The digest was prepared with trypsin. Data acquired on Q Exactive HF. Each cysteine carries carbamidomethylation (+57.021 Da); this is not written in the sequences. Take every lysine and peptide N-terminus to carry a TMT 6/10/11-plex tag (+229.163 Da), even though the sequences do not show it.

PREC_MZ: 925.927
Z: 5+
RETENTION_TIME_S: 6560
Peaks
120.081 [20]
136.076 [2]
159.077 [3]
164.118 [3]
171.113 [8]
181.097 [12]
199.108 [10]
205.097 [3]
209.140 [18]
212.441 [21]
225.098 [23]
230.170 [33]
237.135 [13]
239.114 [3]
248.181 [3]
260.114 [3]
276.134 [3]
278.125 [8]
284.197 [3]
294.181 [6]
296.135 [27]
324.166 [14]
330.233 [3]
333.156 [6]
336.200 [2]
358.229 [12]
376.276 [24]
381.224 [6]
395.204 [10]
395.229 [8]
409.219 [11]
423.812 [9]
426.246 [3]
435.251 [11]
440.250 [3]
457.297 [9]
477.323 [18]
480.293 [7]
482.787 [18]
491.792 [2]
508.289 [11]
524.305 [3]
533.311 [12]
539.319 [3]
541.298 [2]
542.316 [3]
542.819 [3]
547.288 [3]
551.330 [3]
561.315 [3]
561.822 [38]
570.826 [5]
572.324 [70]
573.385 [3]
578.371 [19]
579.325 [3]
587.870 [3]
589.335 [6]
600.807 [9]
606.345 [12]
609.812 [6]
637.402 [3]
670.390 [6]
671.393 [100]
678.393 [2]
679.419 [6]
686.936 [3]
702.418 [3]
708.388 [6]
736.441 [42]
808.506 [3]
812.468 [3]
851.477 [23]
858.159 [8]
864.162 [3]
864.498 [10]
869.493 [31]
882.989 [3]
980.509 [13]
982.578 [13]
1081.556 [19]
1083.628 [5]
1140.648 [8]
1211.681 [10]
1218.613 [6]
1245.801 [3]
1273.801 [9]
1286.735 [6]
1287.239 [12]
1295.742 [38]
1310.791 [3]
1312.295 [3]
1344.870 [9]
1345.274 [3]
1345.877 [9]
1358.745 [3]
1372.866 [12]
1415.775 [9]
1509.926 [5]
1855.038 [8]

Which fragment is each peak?
m/z 671.393: b4
m/z 572.324: b3
m/z 736.441: y5
m/z 1295.742: y22^2+
m/z 230.170: whole tag
m/z 869.493: b6
m/z 296.135: int(ASH)
m/z 376.276: y1
m/z 225.098: int(SH)
m/z 120.081: immonium F
m/z 578.371: y3
m/z 1081.556: y8
m/z 209.140: int(HV-28)
m/z 477.323: y2
m/z 324.166: int(SHV)
m/z 982.578: b7
m/z 237.135: int(HV)
m/z 980.509: y7
m/z 181.097: int(PT-18)
m/z 358.229: b1
m/z 1287.239: y22-17^2+
m/z 409.219: int(LASH)
m/z 1211.681: b10
m/z 395.204: int(ASHV)
m/z 199.108: int(PT)
m/z 600.807: y9-18^2+
m/z 457.297: b2
m/z 1415.775: b12
m/z 278.125: int(ASH-18)
m/z 1140.648: b9
m/z 171.113: int(GI)
m/z 1218.613: y9
m/z 333.156: int(GAFG)
m/z 679.419: y4
m/z 609.812: y9^2+
m/z 1286.735: y35^3+
m/z 1083.628: b8
m/z 239.114: int(HT)
m/z 1345.274: y23^2+
m/z 159.077: int(TG)
m/z 284.197: int(GIL)
m/z 864.162: y22^3+
m/z 882.989: y15-18^2+
m/z 276.134: int(GAF)
m/z 330.233: a1
m/z 1358.745: b11
m/z 440.250: int(PTLQ)
m/z 205.097: int(FG)
m/z 539.319: int(PTLQV)
m/z 336.200: int(VVH)
m/z 541.298: int(PTLTGA)

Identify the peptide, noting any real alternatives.
QVDVPTLTGAFGILASHVPTLQVLRPGLVVVHTEDGTTTK (almost certain, 99%)

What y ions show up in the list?
y1, y2, y3, y4, y5, y7, y8, y9, y22, y23 and y35.